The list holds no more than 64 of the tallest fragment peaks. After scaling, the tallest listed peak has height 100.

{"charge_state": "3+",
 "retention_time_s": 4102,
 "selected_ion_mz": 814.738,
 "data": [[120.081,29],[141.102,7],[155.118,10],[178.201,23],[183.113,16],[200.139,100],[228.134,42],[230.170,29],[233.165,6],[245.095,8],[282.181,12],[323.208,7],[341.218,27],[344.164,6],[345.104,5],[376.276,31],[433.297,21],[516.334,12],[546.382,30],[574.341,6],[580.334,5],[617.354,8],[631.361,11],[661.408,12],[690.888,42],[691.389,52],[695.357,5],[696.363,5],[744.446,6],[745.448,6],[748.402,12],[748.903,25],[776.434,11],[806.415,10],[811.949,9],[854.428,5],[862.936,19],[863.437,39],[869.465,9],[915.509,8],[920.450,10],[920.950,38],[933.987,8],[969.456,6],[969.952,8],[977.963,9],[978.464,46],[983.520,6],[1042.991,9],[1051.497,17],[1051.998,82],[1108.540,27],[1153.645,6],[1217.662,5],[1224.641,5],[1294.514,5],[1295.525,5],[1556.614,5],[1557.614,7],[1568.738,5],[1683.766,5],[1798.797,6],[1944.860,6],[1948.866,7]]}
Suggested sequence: NLLFDDNDDFSTIRDDIGK[TMT6plex]
Posterior probability: 99%
Close rivals: nothing close
Modifications: a TMT 6/10/11-plex tag on K19
Formula: C103[13C]4H165N26[15N]O38
Bond coverage: 13 of 18
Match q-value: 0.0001
Source protein: Ubiquitin carboxyl-terminal hydrolase 40 (Usp40, Q8BWR4)
Residues: 1168-1186
Labelled peaks:
120.08 immonium F
200.14 a2
228.13 b2
230.17 cleaved tag
323.21 b3-H2O
341.22 b3
345.10 int. DDN
376.28 y1
433.30 y2
546.38 y3
617.35 y9++
661.41 y4
690.89 y10++
691.39 y10++ isotope
748.40 y11++
776.43 y5
854.43 y13-NH3++
862.94 y13++
863.44 y13++ isotope
915.51 y6-NH3
920.45 y14++
969.46 y15-NH3++
969.95 y15-NH3++ isotope
977.96 y15++
1042.99 y16-NH3++
1051.50 y16++

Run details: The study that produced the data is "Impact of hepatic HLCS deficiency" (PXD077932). Species of origin: Mus musculus. Conditions of this sample: run type: fraction series; material: liver; genotype: Hlcs floxed; time: 24 h fasted; tmt mix: eGFP-injected control and iCre-injected Hlcs liver knockout; fraction: 19. Protease for the digest: trypsin. Recorded with HCD fragmentation (instrument: Orbitrap Fusion Lumos).